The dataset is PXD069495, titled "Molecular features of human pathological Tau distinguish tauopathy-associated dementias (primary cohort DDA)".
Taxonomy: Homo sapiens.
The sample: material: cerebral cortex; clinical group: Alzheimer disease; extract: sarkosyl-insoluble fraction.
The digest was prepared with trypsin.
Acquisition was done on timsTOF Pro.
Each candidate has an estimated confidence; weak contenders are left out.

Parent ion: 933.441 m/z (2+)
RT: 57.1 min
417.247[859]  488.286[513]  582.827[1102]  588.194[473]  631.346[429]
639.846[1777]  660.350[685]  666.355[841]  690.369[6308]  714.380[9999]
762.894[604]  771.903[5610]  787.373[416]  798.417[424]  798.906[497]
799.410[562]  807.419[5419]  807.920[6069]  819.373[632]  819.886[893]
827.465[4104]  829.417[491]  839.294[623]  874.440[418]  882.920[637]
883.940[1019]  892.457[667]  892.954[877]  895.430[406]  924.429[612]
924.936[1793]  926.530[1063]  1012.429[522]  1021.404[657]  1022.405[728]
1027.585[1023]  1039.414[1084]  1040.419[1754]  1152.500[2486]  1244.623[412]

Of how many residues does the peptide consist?
It contains 16 residues.

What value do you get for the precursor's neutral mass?
By the relation M = (m/z − 1.00728) × 2, M is 1864.867 Da.

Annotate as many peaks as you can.
417.25 (y3 +LER), 488.29 (y4 +A), 714.38 (y6 +PE), 827.47 (y7 +L), 926.53 (y8 +V), 1027.59 (y9 +T), 582.83 (y10++ +H), 639.85 (y11++ +N), 690.37 (y12++ +T), 771.90 (y13++ +Y), 807.42 (y14++ +A), 882.92 (y15++ +C[Trioxidation]), 588.19 (b5), 839.29 (b7 +NH), 1039.41 (b9 +TV), 1152.50 (b10 +L), 762.89 (y13-H2O++), 798.42 (y14-H2O++), 798.91 (y14-NH3++), 1021.40 (b9-H2O), 1022.41 (b9-NH3), 924.43 (parent-H2O++), 924.94 (parent-NH3++), 799.41 (y14-NH3++ iso1), 807.92 (y14++ iso1)

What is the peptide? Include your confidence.
TC[Trioxidation]AYTNHTVLPEALER, strong, 90%

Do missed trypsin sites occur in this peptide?
No, none.

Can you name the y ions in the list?
y3, y4, y6, y7, y8, y9, y10, y11, y12, y13, y14 and y15.

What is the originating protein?
Glycogen phosphorylase, brain form (PYGB, P11216), residues 372 to 387; number of other genes with the same peptide: 2.

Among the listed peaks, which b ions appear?
b5, b7, b9 and b10.